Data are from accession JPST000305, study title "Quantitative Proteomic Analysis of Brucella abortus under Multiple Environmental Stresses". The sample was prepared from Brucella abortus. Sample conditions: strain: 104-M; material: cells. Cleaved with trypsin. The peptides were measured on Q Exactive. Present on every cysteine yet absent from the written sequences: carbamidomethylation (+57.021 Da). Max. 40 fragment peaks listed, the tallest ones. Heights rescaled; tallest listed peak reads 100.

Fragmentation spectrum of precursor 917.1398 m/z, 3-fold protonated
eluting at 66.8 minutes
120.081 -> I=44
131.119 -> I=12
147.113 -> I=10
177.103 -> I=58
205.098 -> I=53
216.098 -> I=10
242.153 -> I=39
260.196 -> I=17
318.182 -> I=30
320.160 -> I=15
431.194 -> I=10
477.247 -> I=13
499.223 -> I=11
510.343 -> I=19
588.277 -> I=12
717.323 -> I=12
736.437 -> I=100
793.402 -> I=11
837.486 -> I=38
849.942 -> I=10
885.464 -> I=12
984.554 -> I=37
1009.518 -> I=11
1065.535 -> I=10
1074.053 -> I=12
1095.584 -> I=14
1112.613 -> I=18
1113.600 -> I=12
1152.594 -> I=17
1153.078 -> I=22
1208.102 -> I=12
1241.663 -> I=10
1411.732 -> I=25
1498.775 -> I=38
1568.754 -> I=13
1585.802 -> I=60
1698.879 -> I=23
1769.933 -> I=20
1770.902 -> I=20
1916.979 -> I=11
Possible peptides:
- GFIQSAQTFALSSGNQQFTPEHILK 99%
Modified residues: none; Intensity explained: 80%; Backbone bonds with an ion: 17 of 24; From protein: Chaperone protein ClpB (clpB, Q57B27); Observed mass: 2748.398 Da; Stretches of unproven order: G1-F2, S5-Q7, G14-Q16, P20-E21, H22-I23
Matched peaks: [(736.44, "y6"), (1585.80, "y14"), (177.10, "a2"), (205.10, "b2"), (120.08, "imm(F)"), (837.49, "y7"), (1498.78, "y13"), (984.55, "y8"), (318.18, "b3"), (1411.73, "y12"), (1698.88, "y15"), (1769.93, "y16"), (510.34, "y4"), (1112.61, "y9"), (1152.59, "y21++"), (260.20, "y2"), (320.16, "int. TFA"), (1095.58, "y9-NH3"), (1568.75, "y14-NH3"), (477.25, "int. PEHI"), (1208.10, "y22-NH3++"), (885.46, "y16++"), (1009.52, "y18++"), (793.40, "y14++"), (1916.98, "y17"), (147.11, "y1"), (849.94, "y15++"), (216.10, "int. QS")]